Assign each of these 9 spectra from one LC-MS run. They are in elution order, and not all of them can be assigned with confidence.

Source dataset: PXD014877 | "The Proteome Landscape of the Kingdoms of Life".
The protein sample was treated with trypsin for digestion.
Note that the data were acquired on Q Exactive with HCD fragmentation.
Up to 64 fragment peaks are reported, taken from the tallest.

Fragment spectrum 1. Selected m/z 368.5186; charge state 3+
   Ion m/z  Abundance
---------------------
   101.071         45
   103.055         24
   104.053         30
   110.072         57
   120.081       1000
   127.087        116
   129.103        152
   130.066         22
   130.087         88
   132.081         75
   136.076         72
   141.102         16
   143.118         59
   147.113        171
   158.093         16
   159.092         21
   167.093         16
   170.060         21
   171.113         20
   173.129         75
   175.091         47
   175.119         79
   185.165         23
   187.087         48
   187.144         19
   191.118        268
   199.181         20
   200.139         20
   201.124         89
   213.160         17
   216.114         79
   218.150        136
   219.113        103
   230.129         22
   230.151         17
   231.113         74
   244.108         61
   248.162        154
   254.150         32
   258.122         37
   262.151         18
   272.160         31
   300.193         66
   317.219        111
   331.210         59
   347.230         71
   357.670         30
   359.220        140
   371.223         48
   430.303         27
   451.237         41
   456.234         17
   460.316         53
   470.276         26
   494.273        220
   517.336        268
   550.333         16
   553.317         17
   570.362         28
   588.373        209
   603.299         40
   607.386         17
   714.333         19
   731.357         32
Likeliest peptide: AMGLQFH[Carbamidomethyl]SR
Assignment confidence: 75%
Measured neutral mass: 1102.534 Da
Fragment matches: 175.119 [y(1)] | 262.151 [y(2)] | 456.234 [y(3)] | 603.299 [y(4)] | 731.357 [y(5)] | 451.237 [y(7)++] | 158.093 [y(1)-NH3] | 714.333 [y(5)-NH3] | 357.670 [y(5)-NH3++] | 175.091 [a(2)] | 101.071 [imm. Q] | 104.053 [imm. M] | 110.072 [imm. H] | 120.081 [imm. F]

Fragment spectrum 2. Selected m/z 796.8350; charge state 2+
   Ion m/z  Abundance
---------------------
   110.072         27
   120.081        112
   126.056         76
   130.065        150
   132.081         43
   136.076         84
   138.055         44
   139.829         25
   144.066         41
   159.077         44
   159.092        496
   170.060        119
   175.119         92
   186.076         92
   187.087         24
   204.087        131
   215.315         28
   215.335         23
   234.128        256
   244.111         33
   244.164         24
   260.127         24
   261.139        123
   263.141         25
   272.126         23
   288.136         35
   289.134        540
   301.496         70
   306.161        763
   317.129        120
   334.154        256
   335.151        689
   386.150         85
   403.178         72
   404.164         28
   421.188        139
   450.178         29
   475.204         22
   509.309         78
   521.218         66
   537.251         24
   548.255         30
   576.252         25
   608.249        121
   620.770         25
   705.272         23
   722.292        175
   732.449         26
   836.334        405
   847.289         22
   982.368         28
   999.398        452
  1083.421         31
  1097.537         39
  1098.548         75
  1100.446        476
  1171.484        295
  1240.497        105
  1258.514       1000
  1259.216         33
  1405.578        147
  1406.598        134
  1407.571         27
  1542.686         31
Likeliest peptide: WFSATYNNSADC[Carbamidomethyl]R picked at isotope +1
Assignment confidence: 99%
Calculated mass: 1590.6521 Da | Share of listed intensity explained: 69% | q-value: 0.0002 | From protein: Condensin-2 complex subunit H2 (NCAPH2, A0A8V0XLC3) | Position in protein: 480-492 | Taxon: Gallus gallus | Measured neutral mass: 1591.655 Da (M+1 peak) | Order not fixed by the main ion series: none
Fragment matches: 175.119 [y(1)] | 335.151 [y(2)] | 450.178 [y(3)] | 521.218 [y(4)] | 608.249 [y(5)] | 722.292 [y(6)] | 836.334 [y(7)] | 999.398 [y(8)] | 1100.446 [y(9)] | 1171.484 [y(10)] | 1258.514 [y(11)] | 1405.578 [y(12)] | 334.154 [b(2)] | 421.188 [b(3)] | 982.368 [y(8)-NH3] | 1083.421 [y(9)-NH3] | 403.178 [b(3)-H2O] | 1240.497 [b(11)-NH3] | 306.161 [a(2)] | 159.077 [internal SA] | 260.127 [internal SAT] | 120.081 [imm. F] | 136.076 [imm. Y] | 159.092 [imm. W]

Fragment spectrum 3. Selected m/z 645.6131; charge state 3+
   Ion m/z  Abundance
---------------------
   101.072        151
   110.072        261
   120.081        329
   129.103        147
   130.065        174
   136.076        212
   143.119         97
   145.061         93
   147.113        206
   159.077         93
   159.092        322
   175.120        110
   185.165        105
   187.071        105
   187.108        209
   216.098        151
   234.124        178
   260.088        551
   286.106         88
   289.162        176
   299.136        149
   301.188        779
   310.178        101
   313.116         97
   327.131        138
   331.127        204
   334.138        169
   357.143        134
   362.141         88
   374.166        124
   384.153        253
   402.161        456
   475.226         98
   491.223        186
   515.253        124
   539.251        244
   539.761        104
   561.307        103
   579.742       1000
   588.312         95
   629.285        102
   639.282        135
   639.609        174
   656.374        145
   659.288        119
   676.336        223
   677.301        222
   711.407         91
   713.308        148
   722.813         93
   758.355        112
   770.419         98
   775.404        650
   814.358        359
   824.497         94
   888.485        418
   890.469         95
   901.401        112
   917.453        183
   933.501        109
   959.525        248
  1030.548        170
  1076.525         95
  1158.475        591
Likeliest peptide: QSGAFDAVPC[Carbamidomethyl]SHWSDGGR picked at isotope +1
Assignment confidence: 90%
Calculated mass: 1932.8173 Da | Share of listed intensity explained: 43% | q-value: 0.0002 | From protein: Monofunctional C1-tetrahydrofolate synthase, mitochondrial (MTHFD1L, A0A8V0XSP4) | Position in protein: 780-797 | Taxon: Gallus gallus | Measured neutral mass: 1933.817 Da (M+1 peak) | Order not fixed by the main ion series: Q1-S2, G3-F5, D6-A7, P9-C10, H12-D15
Fragment matches: 175.120 [y(1)] | 289.162 [y(3)] | 814.358 [y(7)] | 901.401 [y(8)] | 1158.475 [y(10)] | 579.742 [y(10)++] | 629.285 [y(11)++] | 216.098 [b(2)] | 491.223 [b(5)] | 677.301 [b(7)] | 327.131 [b(4)-NH3] | 659.288 [b(7)-H2O] | 758.355 [b(8)-H2O] | 713.308 [b(13)-H2O++] | 101.072 [a(1)] | 639.282 [parent-H2O+++] | 639.609 [parent-NH3+++] | 260.088 [internal SDG] | 334.138 [internal AFD] | 110.072 [imm. H] | 120.081 [imm. F] | 159.092 [imm. W]

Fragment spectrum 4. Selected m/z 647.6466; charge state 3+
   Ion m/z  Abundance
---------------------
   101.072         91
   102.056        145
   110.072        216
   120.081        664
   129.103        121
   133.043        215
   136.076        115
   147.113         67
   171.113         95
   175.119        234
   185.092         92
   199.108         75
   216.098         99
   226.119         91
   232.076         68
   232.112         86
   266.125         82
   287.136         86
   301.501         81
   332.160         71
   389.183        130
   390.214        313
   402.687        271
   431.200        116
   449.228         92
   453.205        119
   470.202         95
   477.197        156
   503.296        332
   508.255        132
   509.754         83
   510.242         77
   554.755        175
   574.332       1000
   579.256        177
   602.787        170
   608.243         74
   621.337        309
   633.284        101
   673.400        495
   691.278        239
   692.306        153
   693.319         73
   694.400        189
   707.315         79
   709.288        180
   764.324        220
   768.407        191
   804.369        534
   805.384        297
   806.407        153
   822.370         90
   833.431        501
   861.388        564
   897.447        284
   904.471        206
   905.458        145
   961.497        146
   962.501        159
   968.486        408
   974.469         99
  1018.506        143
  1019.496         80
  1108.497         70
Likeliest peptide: PTYDMTLTNAC[Carbamidomethyl]VALSQR
Assignment confidence: 99%
Calculated mass: 1939.9132 Da | Precursor mass error: +2.5 ppm | Share of listed intensity explained: 43% | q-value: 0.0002 | Measured neutral mass: 1939.918 Da | Order not fixed by the main ion series: P1-T2, Y3-D4, S15-Q16
Fragment matches: 175.119 [y(1)] | 390.214 [y(3)] | 503.296 [y(4)] | 574.332 [y(5)] | 673.400 [y(6)] | 833.431 [y(7)] | 904.471 [y(8)] | 1018.506 [y(9)] | 509.754 [y(9)++] | 199.108 [b(2)] | 477.197 [b(4)] | 608.243 [b(5)] | 709.288 [b(6)] | 822.370 [b(7)] | 1108.497 [b(10)] | 691.278 [b(6)-H2O] | 804.369 [b(7)-H2O] | 171.113 [a(2)] | 287.136 [internal TNA] | 101.072 [imm. Q] | 133.043 [imm. C(cam)] | 136.076 [imm. Y]

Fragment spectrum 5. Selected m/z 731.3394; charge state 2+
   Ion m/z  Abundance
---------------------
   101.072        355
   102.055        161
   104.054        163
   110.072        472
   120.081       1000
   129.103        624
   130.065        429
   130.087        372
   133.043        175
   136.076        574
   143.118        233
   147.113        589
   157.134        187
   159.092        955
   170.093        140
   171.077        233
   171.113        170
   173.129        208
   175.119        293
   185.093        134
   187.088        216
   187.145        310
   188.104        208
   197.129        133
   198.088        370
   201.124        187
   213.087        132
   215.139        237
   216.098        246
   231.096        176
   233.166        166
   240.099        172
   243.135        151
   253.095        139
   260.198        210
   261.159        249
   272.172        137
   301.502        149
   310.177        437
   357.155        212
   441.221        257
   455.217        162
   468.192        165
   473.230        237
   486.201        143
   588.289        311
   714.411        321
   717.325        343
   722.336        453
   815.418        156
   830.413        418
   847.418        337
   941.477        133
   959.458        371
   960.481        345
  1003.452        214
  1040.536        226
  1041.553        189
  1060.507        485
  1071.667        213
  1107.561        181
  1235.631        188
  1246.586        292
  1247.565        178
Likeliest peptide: QSWTEIEFMYK
Assignment confidence: 99%
Calculated mass: 1460.6646 Da | Precursor mass error: -0.2 ppm | Share of listed intensity explained: 56% | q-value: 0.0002 | From protein: Lipase maturation factor 2 (LMF2, Q5ZKZ9) | Position in protein: 470-480 | Taxon: Gallus gallus | Measured neutral mass: 1460.664 Da | Order not fixed by the main ion series: Q1-S2
Fragment matches: 147.113 [y(1)] | 310.177 [y(2)] | 441.221 [y(3)] | 588.289 [y(4)] | 717.325 [y(5)] | 830.413 [y(6)] | 959.458 [y(7)] | 1060.507 [y(8)] | 1246.586 [y(9)] | 216.098 [b(2)] | 129.103 [y(1)-H2O] | 130.087 [y(1)-NH3] | 198.088 [b(2)-H2O] | 486.201 [b(4)-NH3] | 1003.452 [b(8)-H2O] | 101.072 [a(1)] | 188.104 [a(2)] | 722.336 [parent-H2O++] | 213.087 [internal TE-H2O] | 215.139 [internal EI-CO] | 231.096 [internal TE] | 243.135 [internal EI] | 102.055 [imm. E] | 104.054 [imm. M] | 120.081 [imm. F] | 136.076 [imm. Y] | 159.092 [imm. W]

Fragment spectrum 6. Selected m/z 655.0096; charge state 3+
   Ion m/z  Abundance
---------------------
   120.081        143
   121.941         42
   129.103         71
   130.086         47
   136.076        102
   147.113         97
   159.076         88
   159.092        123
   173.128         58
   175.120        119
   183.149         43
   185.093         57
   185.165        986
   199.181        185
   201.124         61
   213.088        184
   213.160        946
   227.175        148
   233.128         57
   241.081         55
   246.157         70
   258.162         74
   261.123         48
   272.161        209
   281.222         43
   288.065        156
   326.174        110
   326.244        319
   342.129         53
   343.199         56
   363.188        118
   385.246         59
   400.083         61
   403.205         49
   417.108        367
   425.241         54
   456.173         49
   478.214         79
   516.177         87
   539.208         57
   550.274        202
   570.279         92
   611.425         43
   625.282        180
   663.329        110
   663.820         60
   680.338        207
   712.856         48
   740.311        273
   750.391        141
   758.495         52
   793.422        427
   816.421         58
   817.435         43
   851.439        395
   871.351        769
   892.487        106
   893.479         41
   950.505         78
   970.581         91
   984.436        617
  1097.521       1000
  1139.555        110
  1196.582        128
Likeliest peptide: SAILAPDENTVTSIFNNR picked at isotope +1
Assignment confidence: 85%
Calculated mass: 1960.9854 Da | Share of listed intensity explained: 13% | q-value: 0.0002 | From protein: A-kinase anchoring protein 13 (AKAP13, A0A8V0ZBV8) | Position in protein: 1747-1764 | Taxon: Gallus gallus | Measured neutral mass: 1962.007 Da (M+1 peak) | Order not fixed by the main ion series: S1-A2, A5-T10, S13-I14
Fragment matches: 175.120 [y(1)] | 403.205 [y(3)] | 550.274 [y(4)] | 750.391 [y(6)] | 851.439 [y(7)] | 950.505 [y(8)] | 159.076 [b(2)] | 272.161 [b(3)] | 385.246 [b(4)] | 120.081 [imm. F]

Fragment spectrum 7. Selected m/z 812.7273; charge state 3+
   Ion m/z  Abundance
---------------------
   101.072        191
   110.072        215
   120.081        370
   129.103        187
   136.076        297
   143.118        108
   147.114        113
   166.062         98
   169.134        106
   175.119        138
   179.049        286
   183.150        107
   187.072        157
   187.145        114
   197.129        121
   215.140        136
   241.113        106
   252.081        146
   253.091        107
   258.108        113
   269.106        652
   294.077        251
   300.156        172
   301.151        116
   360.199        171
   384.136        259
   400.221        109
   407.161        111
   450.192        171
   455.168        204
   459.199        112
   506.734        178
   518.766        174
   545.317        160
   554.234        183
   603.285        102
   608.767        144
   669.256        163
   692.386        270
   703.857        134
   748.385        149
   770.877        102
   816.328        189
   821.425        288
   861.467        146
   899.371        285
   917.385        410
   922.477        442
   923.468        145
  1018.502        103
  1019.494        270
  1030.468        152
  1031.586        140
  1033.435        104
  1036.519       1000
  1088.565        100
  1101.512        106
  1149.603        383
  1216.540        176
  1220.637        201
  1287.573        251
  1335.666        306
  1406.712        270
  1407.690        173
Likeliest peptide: MHDAVDFTLADAINTEFK[Carbamidomethyl]ANR
Assignment confidence: 90%
Calculated mass: 2435.1540 Da | Precursor mass error: +2.5 ppm | Share of listed intensity explained: 74% | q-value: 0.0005 | From protein: Vimentin (VIM, P09654) | Position in protein: 74-94 | Taxon: Gallus gallus | Measured neutral mass: 2435.160 Da | Order not fixed by the main ion series: M1-H2, A19-N20
Fragment matches: 175.119 [y(1)] | 360.199 [y(3)] | 545.317 [y(4)] | 692.386 [y(5)] | 821.425 [y(6)] | 922.477 [y(7)] | 1036.519 [y(8)] | 518.766 [y(8)++] | 1149.603 [y(9)] | 1220.637 [y(10)] | 1335.666 [y(11)] | 1406.712 [y(12)] | 703.857 [y(12)++] | 269.106 [b(2)] | 384.136 [b(3)] | 455.168 [b(4)] | 554.234 [b(5)] | 669.256 [b(6)] | 816.328 [b(7)] | 917.385 [b(8)] | 459.199 [b(8)++] | 1030.468 [b(9)] | 1101.512 [b(10)] | 1216.540 [b(11)] | 608.767 [b(11)++] | 1287.573 [b(12)] | 1018.502 [y(8)-H2O] | 1019.494 [y(8)-NH3] | 899.371 [b(8)-H2O] | 450.192 [b(8)-H2O++] | 506.734 [b(9)-H2O++] | 241.113 [a(2)] | 187.072 [internal DA] | 187.145 [internal TL-CO] | 197.129 [internal TL-H2O] | 215.140 [internal TL] | 258.108 [internal ADA] | 300.156 [internal LAD] | 400.221 [internal AINT] | 110.072 [imm. H] | 120.081 [imm. F]

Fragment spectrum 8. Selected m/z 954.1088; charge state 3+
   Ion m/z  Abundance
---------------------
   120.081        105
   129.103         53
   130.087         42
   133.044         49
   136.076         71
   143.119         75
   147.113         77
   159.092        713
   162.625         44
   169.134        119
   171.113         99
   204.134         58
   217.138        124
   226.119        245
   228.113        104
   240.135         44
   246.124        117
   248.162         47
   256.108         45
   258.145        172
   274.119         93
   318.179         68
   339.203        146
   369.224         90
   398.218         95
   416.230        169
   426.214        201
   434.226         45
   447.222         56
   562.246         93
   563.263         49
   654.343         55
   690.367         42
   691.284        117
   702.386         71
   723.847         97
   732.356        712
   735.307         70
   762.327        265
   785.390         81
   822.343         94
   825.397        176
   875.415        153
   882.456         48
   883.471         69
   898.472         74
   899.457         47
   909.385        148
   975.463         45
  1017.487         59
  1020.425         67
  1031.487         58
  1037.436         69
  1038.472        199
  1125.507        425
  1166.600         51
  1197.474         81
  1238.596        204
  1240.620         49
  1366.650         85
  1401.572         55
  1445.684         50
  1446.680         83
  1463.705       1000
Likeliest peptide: IMPVTENLMLSAGTGFC[Carbamidomethyl]QSSGDEGETK picked at isotope +1
Assignment confidence: 90%
Calculated mass: 2858.2772 Da | Share of listed intensity explained: 16% | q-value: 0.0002 | Measured neutral mass: 2859.305 Da (M+1 peak) | Order not fixed by the main ion series: I1-N7, M9-T14, G15-F16, G21-D22, G24-E25
Fragment matches: 147.113 [y(1)] | 248.162 [y(2)] | 434.226 [y(4)] | 563.263 [y(5)] | 735.307 [y(7)] | 822.343 [y(8)] | 909.385 [y(9)] | 1037.436 [y(10)] | 1197.474 [y(11)] | 1401.572 [y(13)] | 785.390 [b(7)] | 898.472 [b(8)] | 129.103 [y(1)-H2O] | 130.087 [y(1)-NH3] | 1020.425 [y(10)-NH3] | 217.138 [a(2)] | 120.081 [imm. F] | 133.044 [imm. C(cam)]

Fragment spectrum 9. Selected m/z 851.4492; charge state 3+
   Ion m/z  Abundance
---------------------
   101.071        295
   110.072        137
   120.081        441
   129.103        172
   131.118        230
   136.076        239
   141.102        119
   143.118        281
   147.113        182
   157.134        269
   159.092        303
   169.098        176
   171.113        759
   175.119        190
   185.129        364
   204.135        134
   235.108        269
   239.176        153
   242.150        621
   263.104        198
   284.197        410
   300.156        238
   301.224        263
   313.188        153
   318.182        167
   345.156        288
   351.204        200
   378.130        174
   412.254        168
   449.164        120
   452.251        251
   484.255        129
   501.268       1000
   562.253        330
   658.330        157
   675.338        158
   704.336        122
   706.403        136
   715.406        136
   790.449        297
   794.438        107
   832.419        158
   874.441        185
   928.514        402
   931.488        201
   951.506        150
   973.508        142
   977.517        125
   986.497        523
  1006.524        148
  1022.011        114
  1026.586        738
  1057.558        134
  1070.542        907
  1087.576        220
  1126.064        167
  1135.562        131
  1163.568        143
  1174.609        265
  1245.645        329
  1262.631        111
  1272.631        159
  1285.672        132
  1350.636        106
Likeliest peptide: VALQPAPAFLEAAHETDGPALTFGK picked at isotope +1
Assignment confidence: 99%
Calculated mass: 2550.3118 Da | Share of listed intensity explained: 40% | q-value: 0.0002 | From protein: BCL6 corepressor (BCOR, A0A8V0XGB3) | Position in protein: 886-910 | Taxon: Gallus gallus | Measured neutral mass: 2551.326 Da (M+1 peak) | Order not fixed by the main ion series: V1-A2, P7-A13, T16-D17, G18-L21
Fragment matches: 147.113 [y(1)] | 204.135 [y(2)] | 351.204 [y(3)] | 452.251 [y(4)] | 790.449 [y(8)] | 1006.524 [y(10)] | 1135.562 [y(11)] | 1272.631 [y(12)] | 986.497 [y(19)++] | 1022.011 [y(20)++] | 1070.542 [y(21)++] | 171.113 [b(2)] | 284.197 [b(3)] | 412.254 [b(4)] | 1174.609 [b(23)++] | 129.103 [y(1)-H2O] | 1126.064 [y(22)-NH3++] | 143.118 [a(2)] | 313.188 [internal ALQ] | 484.255 [internal PAPAF] | 101.071 [imm. Q] | 110.072 [imm. H] | 120.081 [imm. F]